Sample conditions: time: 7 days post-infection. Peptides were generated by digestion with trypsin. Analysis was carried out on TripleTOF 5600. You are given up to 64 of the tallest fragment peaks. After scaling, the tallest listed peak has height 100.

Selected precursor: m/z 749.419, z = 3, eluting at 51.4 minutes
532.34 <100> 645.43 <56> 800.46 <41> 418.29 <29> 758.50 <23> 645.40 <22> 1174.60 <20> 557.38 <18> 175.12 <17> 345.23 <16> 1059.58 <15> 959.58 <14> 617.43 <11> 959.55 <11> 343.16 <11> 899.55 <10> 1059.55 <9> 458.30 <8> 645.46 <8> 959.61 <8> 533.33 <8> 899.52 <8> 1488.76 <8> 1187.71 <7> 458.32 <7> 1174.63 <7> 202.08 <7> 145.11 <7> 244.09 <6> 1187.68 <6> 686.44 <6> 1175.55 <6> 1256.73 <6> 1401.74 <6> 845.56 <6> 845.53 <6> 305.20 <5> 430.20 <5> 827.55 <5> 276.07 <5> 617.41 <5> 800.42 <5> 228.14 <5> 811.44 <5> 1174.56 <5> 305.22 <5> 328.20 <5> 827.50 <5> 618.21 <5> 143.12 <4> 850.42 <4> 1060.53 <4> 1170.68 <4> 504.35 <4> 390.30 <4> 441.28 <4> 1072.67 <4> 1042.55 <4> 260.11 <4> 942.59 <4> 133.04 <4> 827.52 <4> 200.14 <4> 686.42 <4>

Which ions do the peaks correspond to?
y1	175.12
y3	345.23
y4	458.30
y5	557.38
y6	686.42
y7	800.46
y8	899.52
y9	1059.55
y10	1174.60
y12	1401.74
y13	1488.76
b1	418.29
b2	532.34
b3	645.43
b4	758.50
b5	845.53
b6	959.58
b7	1072.67
b8	1187.68
y3-NH3	328.20
y4-NH3	441.28
y9-NH3	1042.55
b5-H2O	827.52
b8-NH3	1170.68
a1	390.30
a2	504.35
a3	617.43
NI-CO internal	200.14
SN internal	202.08
NI internal	228.14
NE internal	244.09
NLD internal	343.16
SNLD internal	430.20

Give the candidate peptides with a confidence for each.
(+304.21)-LNIISNLDC(+57.02)VNEVIGIR - 99%

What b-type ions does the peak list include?
b1, b2, b3, b4, b5, b6, b7 and b8.

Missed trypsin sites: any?
Zero.